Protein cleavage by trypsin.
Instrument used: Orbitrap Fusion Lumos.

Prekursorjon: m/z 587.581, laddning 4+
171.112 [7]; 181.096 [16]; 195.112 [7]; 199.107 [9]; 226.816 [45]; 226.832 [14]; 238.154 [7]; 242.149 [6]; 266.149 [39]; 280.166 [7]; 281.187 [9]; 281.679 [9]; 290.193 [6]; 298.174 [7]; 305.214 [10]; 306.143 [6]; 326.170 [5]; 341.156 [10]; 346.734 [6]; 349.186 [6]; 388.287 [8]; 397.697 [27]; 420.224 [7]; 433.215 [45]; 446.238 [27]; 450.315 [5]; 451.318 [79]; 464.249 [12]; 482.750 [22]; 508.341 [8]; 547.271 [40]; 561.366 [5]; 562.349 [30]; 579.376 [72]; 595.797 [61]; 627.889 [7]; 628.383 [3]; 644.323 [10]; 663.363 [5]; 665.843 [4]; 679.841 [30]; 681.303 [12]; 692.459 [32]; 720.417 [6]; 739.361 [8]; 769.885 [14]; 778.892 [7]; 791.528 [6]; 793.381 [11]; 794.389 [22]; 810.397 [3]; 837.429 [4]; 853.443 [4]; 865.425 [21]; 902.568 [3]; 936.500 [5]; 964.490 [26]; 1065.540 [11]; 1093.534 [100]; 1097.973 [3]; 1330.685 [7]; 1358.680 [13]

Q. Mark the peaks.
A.
- 451.318: y1
- 579.376: y2
- 290.193: y2^2
- 692.459: y3
- 346.734: y3^2
- 791.528: y4
- 627.889: y9^2
- 681.303: b6
- 341.156: b6^2
- 794.389: b7
- 397.697: b7^2
- 865.425: b8
- 433.215: b8^2
- 964.490: b9
- 482.750: b9^2
- 1093.534: b10
- 547.271: b10^2
- 595.797: b11^2
- 644.323: b12^2
- 1358.680: b13
- 679.841: b13^2
- 778.892: b15^2
- 561.366: y2-H2O
- 562.349: y2-NH3
- 281.679: y2-NH3^2
- 769.885: b15-H2O^2
- 837.429: a8
- 936.500: a9
- 1065.540: a10
- 1330.685: a13
- 171.112: internal AV
- 181.096: internal PT-H2O
- 195.112: internal PP
- 199.107: internal PT
- 242.149: internal LQ
- 266.149: internal PPA
- 280.166: internal PTV-H2O
- 298.174: internal PTV
- 326.170: internal VEP
- 464.249: internal PPAPT
- 305.214: whole tag

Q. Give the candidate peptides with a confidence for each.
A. TGNRHDLAVEPPAPTVLQK[+304.2071]
ID confidence: high, 99%

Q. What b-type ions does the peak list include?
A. b6, b7, b8, b9, b10, b11, b12, b13 and b15.

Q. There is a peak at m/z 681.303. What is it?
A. The peak at m/z 681.303 is b6: the first 6 residues (TGNRHD), charge 1+.